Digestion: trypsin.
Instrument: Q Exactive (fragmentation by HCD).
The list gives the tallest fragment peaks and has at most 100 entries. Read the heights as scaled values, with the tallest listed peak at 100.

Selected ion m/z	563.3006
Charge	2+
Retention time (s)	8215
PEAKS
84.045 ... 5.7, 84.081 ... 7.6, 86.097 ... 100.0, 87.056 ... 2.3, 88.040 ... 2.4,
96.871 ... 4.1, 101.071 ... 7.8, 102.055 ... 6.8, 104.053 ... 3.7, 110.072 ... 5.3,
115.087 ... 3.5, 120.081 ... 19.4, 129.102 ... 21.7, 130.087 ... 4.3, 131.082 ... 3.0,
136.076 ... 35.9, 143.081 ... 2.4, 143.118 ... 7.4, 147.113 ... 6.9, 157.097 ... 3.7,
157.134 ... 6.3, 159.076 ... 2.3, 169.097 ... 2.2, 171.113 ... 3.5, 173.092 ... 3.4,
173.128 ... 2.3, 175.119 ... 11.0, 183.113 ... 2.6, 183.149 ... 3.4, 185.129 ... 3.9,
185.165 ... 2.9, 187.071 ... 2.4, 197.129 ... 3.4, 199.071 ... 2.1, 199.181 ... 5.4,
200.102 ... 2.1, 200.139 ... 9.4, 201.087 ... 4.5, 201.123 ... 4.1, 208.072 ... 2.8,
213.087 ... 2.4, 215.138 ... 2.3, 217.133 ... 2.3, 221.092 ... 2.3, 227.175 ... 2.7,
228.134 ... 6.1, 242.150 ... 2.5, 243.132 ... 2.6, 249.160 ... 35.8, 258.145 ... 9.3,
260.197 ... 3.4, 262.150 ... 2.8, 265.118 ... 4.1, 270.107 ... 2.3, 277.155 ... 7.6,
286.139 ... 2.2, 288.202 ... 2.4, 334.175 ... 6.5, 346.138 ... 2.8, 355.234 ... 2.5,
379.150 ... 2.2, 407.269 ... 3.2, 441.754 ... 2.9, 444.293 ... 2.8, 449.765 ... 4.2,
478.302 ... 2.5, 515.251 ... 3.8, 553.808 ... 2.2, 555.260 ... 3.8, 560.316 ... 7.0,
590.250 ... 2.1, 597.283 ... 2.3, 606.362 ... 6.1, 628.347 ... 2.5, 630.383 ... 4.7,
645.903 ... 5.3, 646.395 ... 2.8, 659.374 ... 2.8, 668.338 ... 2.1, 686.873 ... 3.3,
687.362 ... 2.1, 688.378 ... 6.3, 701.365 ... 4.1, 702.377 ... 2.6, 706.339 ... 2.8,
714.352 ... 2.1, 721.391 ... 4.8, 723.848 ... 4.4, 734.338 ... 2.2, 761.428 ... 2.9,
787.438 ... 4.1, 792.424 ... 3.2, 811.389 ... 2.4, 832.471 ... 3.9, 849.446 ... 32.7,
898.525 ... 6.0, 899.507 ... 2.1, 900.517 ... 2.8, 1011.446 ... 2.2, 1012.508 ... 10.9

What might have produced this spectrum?
IYGADGAAFLK
Est. probability: 0.99

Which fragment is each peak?
86.10 (immonium L/I); 136.08 (immonium Y); 249.16 (a2); 849.45 (y9); 129.10 (y1-H2O); 120.08 (immonium F); 1012.51 (y10); 84.08 (immonium K-NH3); 277.16 (b2); 147.11 (y1); 334.18 (b3); 606.36 (y6); 721.39 (y7); 130.09 (y1-NH3); 115.09 (int. AA-CO); 260.20 (y2); 407.27 (y3); 792.42 (y8); 478.30 (y4); 88.04 (immonium D); 143.08 (int. AA); 187.07 (int. AD); 159.08 (int. AD-CO); 221.09 (int. YG); 200.10 (int. GAA)

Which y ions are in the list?
y1, y2, y3, y4, y6, y7, y8, y9 and y10.

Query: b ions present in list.
b2 and b3.

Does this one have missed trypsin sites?
Zero.

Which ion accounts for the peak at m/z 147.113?
The peak at m/z 147.113 belongs to y1, i.e. the last residue (K), charge 1+.